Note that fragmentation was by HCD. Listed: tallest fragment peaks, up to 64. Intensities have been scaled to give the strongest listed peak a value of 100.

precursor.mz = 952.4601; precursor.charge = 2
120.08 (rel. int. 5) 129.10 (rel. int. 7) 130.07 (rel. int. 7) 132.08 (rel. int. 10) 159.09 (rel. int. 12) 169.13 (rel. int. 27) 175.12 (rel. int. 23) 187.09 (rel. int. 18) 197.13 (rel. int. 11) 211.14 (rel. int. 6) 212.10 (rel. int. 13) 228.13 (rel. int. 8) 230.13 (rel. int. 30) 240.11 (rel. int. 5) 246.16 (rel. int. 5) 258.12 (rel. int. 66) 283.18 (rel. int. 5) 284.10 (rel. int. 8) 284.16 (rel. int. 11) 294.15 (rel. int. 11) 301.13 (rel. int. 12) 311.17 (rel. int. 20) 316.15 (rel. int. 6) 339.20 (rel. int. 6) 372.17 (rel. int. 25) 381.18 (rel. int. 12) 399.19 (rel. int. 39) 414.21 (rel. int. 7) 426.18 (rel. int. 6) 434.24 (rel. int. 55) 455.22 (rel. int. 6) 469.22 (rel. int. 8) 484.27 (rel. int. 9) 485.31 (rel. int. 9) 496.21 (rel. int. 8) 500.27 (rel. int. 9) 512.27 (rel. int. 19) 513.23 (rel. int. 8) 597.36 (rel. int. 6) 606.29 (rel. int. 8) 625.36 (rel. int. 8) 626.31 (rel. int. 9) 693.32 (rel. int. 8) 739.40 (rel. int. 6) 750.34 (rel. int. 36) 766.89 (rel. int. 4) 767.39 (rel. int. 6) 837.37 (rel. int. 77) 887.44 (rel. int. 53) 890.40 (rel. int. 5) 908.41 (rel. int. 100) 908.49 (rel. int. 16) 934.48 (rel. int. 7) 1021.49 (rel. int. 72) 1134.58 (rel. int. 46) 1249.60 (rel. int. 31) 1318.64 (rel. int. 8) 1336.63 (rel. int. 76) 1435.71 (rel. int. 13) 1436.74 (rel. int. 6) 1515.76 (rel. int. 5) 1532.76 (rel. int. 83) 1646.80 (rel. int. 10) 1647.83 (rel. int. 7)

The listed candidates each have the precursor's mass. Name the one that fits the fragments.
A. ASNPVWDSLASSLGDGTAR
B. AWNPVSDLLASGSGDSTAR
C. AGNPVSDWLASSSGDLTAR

B, AWNPVSDLLASGSGDSTAR. Looking at matched b and y ions, we get 6 for A, 19 for B and 2 for C.

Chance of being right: 99%
Matched peaks: 159.09 -> imm(W) | 169.13 -> int(PV-CO) | 175.12 -> y1 | 197.13 -> int(PV) | 212.10 -> int(NP) | 230.13 -> a2 | 240.11 -> b2-H2O | 246.16 -> y2 | 258.12 -> b2 | 284.16 -> int(PVS) | 301.13 -> int(WN) | 311.17 -> int(NPV) | 316.15 -> int(SDL) | 372.17 -> b3 | 399.19 -> int(PVSD) | 434.24 -> y4 | 469.22 -> b4 | 512.27 -> int(PVSDL) | 606.29 -> y6 | 625.36 -> int(PVSDLL) | 693.32 -> y7 | 750.34 -> y8 | 766.89 -> y16++ | 767.39 -> y16++ isotope | 837.37 -> y9 | 890.40 -> y10-H2O | 908.41 -> y10 | 1021.49 -> y11 | 1134.58 -> y12 | 1249.60 -> y13 | 1336.63 -> y14 | 1435.71 -> y15 | 1532.76 -> y16 | 1646.80 -> y17